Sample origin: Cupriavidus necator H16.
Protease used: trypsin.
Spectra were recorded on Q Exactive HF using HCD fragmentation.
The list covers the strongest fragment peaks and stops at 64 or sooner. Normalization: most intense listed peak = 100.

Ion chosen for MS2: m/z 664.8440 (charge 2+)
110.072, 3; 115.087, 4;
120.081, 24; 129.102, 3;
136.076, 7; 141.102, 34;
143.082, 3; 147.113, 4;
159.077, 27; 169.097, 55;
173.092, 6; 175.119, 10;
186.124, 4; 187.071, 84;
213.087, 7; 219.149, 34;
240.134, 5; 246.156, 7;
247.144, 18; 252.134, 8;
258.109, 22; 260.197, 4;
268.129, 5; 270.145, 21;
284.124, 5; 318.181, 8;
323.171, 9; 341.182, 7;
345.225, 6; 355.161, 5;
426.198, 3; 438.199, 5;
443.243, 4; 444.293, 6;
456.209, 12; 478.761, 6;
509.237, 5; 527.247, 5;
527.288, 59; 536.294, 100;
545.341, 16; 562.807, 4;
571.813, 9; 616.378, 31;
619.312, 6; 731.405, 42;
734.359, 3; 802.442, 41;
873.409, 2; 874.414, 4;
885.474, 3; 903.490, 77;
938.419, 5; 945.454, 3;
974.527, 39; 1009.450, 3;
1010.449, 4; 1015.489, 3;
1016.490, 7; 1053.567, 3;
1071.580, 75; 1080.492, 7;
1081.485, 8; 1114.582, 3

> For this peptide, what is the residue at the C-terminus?
Arginine (R)

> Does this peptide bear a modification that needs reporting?
None.

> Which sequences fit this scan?
DAAPATADATVVAR 99%

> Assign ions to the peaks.
175.119 y1, 246.156 y2, 345.225 y3, 444.293 y4, 545.341 y5, 616.378 y6, 731.405 y7, 802.442 y8, 903.490 y9, 974.527 y10, 1071.580 y11, 536.294 y11^2+, 571.813 y12^2+, 187.071 b2, 258.109 b3, 355.161 b4, 426.198 b5, 527.247 b6, 885.474 y9-H2O, 443.243 y9-H2O^2+, 478.761 y10-H2O^2+, 1053.567 y11-H2O, 527.288 y11-H2O^2+, 562.807 y12-H2O^2+, 509.237 b6-H2O, 159.077 a2, 115.087 internal AA-CO, 141.102 internal AP-CO, 143.082 internal AA, 169.097 internal AP, 173.092 internal AT, 240.134 internal AAP, 252.134 internal PAT-H2O, 270.145 internal PAT, 341.182 internal APAT, 456.209 internal PATAD

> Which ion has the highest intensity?
Ion y11^2+ is the peak at m/z 536.294: the last 11 residues (PATADATVVAR), charge 2+.